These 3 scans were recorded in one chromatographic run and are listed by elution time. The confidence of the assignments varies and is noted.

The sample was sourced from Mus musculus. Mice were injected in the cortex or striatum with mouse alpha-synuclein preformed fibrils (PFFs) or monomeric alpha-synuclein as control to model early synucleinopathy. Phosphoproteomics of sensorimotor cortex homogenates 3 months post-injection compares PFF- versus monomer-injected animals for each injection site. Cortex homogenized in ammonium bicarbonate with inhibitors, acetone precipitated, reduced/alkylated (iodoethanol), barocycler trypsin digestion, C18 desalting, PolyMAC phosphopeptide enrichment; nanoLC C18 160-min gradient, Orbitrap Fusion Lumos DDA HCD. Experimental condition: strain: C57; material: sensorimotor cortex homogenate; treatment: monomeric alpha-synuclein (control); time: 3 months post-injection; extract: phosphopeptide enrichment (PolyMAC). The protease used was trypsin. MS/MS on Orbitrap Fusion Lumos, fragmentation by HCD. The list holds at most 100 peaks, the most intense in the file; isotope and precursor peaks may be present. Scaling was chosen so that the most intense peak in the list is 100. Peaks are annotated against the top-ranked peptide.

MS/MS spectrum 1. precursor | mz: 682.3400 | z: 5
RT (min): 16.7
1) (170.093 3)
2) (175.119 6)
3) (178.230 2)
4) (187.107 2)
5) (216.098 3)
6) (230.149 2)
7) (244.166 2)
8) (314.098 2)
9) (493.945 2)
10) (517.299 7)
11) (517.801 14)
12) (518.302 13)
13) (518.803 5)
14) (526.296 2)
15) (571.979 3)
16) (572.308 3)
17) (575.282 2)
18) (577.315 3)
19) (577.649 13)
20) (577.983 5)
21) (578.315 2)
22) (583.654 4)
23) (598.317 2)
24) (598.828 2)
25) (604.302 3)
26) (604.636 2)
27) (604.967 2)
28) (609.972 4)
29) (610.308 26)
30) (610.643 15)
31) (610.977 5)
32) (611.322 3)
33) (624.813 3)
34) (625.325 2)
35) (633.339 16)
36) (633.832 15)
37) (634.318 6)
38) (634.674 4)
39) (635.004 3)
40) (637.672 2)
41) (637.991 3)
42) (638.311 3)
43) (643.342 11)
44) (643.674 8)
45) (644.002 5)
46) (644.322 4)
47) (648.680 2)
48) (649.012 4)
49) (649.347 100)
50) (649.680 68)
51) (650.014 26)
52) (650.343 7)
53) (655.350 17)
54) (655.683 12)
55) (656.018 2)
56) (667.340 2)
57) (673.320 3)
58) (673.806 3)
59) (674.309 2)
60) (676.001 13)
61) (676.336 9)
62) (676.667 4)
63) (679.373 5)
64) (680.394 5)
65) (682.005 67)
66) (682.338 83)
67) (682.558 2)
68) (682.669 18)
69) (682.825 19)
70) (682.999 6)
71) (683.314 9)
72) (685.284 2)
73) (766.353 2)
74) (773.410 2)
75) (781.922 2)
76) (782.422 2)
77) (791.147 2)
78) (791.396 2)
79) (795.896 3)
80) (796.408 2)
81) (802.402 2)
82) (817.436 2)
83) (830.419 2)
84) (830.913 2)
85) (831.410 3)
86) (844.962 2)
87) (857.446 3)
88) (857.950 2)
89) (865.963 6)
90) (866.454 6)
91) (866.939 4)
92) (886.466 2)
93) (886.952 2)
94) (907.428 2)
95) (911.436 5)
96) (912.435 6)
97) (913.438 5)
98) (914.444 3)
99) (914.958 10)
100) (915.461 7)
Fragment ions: none made
Matches: no peptide assigned

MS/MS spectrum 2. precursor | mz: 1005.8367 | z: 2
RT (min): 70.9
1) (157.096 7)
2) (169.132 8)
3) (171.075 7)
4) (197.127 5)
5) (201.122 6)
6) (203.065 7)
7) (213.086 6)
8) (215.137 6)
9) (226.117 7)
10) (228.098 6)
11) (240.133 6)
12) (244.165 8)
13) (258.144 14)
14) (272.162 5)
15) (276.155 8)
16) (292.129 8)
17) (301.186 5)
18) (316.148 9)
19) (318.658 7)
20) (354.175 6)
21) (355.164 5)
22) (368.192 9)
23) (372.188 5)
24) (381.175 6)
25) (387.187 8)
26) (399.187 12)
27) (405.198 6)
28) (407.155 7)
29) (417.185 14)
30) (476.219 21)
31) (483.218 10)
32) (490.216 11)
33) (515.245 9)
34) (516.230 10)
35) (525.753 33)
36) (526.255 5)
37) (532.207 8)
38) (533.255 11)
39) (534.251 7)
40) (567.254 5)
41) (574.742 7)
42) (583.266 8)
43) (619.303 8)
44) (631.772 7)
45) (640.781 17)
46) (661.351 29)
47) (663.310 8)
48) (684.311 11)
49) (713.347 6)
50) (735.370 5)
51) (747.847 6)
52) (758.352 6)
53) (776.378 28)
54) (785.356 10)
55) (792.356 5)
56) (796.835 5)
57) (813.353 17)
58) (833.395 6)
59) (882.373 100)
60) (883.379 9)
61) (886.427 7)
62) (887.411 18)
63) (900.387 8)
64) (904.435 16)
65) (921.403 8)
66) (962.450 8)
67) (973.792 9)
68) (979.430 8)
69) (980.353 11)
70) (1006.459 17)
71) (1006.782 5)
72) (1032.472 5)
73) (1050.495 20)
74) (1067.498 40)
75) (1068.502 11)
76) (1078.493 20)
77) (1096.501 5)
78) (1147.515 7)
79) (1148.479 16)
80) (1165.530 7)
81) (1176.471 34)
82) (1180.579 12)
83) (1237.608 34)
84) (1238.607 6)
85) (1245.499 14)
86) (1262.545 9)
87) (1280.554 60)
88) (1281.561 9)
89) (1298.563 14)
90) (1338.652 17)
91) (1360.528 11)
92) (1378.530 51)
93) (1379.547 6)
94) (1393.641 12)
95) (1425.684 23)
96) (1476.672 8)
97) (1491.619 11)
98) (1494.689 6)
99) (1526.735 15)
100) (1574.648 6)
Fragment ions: none made
Matches: unassigned

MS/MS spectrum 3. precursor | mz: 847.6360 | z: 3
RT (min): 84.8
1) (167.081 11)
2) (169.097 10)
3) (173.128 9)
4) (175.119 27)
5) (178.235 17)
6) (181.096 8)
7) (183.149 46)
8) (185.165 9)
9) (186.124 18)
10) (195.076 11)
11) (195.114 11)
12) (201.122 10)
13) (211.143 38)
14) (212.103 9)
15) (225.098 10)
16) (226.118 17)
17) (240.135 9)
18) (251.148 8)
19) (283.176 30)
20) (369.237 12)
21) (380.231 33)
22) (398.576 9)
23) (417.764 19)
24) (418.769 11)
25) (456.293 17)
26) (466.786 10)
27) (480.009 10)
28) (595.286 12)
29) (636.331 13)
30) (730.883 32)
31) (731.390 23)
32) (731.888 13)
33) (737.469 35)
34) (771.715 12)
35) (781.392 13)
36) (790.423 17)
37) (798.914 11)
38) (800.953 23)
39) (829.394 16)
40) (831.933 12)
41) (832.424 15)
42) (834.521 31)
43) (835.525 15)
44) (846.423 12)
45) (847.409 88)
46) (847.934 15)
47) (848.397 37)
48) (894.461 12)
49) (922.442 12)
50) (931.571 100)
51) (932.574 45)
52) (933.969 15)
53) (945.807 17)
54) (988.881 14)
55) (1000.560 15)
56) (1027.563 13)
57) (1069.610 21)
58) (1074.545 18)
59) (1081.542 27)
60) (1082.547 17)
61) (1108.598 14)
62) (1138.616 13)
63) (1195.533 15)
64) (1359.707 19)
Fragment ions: none made
Matches: unknown